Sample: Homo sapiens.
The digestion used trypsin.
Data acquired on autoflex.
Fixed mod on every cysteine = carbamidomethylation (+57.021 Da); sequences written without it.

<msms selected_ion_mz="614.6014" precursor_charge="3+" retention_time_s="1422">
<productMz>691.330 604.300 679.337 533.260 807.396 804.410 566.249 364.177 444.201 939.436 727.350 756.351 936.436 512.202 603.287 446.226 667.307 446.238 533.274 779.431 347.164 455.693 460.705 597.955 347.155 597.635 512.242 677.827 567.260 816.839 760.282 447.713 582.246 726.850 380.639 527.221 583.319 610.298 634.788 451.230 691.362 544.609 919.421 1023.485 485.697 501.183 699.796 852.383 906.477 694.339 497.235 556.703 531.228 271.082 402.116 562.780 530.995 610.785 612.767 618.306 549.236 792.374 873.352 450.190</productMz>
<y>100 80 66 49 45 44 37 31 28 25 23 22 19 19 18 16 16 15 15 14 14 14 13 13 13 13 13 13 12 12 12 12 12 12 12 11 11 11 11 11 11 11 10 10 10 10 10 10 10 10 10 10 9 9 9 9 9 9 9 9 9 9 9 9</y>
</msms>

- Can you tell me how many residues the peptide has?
  15 amino acid residues.

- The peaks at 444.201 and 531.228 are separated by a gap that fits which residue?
  Observed 87.027, residue mass 87.032, matched to serine (S).

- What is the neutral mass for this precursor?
  Computed: 1840.782 Da. Method: (m/z − 1.00728) × 3.

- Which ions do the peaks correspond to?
  444.201 b(4), 451.230 y(3), 531.228 b(5), 549.236 y(4)-NH3, 566.249 y(4), 612.767 y(9)(2+), 679.337 y(5), 699.796 y(11)(2+), 760.282 b(7)-H2O, 807.396 y(6), 919.421 y(7)-NH3, 936.436 y(7)

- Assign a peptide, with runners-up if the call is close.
  EKDASSCQEQLDEFR
Estimated confidence: 0.99

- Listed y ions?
  y3, y4, y5, y6, y7, y9 and y11.

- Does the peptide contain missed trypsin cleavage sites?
  1, C-terminal to K2.